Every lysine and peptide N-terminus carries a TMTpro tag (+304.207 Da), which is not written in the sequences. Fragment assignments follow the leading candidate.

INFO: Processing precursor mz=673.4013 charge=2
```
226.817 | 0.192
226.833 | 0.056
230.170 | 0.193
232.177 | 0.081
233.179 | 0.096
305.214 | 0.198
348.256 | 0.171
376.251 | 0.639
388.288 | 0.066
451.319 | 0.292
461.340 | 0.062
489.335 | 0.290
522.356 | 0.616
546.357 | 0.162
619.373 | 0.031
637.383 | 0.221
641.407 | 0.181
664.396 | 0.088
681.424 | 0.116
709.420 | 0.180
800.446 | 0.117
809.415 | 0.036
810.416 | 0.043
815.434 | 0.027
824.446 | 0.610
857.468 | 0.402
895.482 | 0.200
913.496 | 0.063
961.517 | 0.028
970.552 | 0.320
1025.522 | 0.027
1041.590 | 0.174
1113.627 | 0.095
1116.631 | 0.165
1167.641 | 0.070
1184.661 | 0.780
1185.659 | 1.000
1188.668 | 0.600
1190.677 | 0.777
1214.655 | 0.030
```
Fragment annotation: 451.32 (y1), 522.36 (y2), 637.38 (y3), 800.45 (y4), 857.47 (y5), 970.55 (y6), 376.25 (b1), 489.34 (b2), 546.36 (b3), 709.42 (b4), 824.45 (b5), 895.48 (b6), 619.37 (y3-H2O), 348.26 (a1), 461.34 (a2), 681.42 (a4), 664.40 (prec-H2O 2+), 305.21 (whole tag)
Suggested sequence: ALGYDAK - secure, 99%
PTMs: only the fixed ones | Calculated monoisotopic mass: 1344.7898 Da | Cleavages seen: 6 of 6 | Protein match: HD-GYP hydrolase domain containing protein (Bd2325, Q6MKR0) | Position in protein: 181-187 | Organism: Bdellovibrio bacteriovorus | Observed mass: 1344.788 Da | Residues whose order the peaks leave open: none

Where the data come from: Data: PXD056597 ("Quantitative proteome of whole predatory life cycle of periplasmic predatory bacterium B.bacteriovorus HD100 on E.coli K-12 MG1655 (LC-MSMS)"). In terms of species, the sample is from Bdellovibrio bacteriovorus HD100. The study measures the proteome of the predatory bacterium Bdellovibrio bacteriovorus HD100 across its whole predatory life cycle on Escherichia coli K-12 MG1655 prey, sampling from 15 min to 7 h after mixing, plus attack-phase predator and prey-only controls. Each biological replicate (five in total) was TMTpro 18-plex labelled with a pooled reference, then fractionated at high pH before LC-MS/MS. The sample: strain: HD100 and K-12 MG1655; material: cell pellet; genotype: wild type; medium: Ca/HEPES buffer. Protein digestion was performed with trypsin. Acquisition was done on Orbitrap Fusion Lumos.